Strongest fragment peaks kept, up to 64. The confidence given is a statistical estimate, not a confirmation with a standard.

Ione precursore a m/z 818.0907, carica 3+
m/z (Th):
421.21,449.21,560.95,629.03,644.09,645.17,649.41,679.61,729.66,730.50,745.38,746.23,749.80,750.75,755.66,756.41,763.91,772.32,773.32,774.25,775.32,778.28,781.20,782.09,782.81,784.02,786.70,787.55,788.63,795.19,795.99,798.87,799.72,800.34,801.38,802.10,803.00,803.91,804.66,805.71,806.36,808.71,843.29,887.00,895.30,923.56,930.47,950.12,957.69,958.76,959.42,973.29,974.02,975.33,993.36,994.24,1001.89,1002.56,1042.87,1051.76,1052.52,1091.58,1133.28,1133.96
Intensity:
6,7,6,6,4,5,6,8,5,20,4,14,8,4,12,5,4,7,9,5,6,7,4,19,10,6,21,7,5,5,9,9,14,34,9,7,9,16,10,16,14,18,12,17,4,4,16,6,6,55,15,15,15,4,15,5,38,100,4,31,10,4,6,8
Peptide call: VSYVSGSSLLTTHPQPMDQASLK[+6.0201] - secure
Monoisotopic mass: 2451.2411 Da | Error: +3.7 ppm | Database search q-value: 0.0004 | Observed mass: 2451.250 Da
Fragment annotation: y13++ 730.50 | y15++ 843.29 | y16++ 887.00 | y17++ 930.47 | y18++ 958.76 | y19++ 1002.56 | y20++ 1051.76 | y21++ 1133.96 | b4 449.21 | y6-H2O 649.41 | b10 or y19-H2O++ 993.36

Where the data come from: The sample was obtained from Mus musculus. Sample details: strain: TtT/GF; material: cultured cells; silac mix: vehicle (light) and SB431542 TGFβ receptor I inhibitor (heavy); fraction: fraction 15. Protease used: trypsin. Analysis was carried out on LTQ Orbitrap. Fragments were measured at unit resolution, so match them within 0.5 m/z.